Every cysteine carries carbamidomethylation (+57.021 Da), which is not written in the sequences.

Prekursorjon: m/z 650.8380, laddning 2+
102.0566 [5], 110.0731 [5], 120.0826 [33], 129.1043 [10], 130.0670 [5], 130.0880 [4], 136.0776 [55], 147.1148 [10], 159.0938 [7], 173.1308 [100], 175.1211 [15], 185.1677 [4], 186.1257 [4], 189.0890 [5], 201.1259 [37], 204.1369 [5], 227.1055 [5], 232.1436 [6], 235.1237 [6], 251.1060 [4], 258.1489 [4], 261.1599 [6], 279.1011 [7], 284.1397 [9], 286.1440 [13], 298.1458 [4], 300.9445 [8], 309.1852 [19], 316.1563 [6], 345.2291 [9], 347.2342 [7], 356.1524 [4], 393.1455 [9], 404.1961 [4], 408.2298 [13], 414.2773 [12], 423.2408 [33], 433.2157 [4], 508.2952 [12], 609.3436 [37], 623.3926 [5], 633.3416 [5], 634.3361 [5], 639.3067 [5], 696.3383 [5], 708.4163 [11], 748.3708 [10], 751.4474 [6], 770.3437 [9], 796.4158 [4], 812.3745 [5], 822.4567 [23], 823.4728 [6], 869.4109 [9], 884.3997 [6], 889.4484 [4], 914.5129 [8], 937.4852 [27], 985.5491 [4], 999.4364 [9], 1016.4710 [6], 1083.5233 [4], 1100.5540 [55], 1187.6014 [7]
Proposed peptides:
1. SIYDNVTYGLR (confidence 99%)
Mods: none | Chemical formula: C58H89N15O19 | Monoisotopic mass: 1299.6459 Da | Error: +11.9 ppm | Intensity explained: 52% | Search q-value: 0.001 | Stretches of unproven order: S1-I2, G9-L10
Fragment matches: {"a2": 173.13, "y9": 1100.55, "imm Y": 136.08, "y5": 609.34, "b2": 201.13, "y8": 937.49, "y7": 822.46, "y1": 175.12, "y4": 508.30, "y6": 708.42, "int. YDN": 393.15, "y3": 345.23, "int. YD": 279.10, "y9-17": 1083.52, "int. YD-28": 251.11}

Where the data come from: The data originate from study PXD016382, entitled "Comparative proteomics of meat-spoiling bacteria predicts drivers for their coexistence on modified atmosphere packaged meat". Sample details: material: bacterial cells; medium: meat simulation medium; time: exponential growth phase. Enzyme: trypsin. Spectra from Q Exactive HF-X, fragmentation method HCD.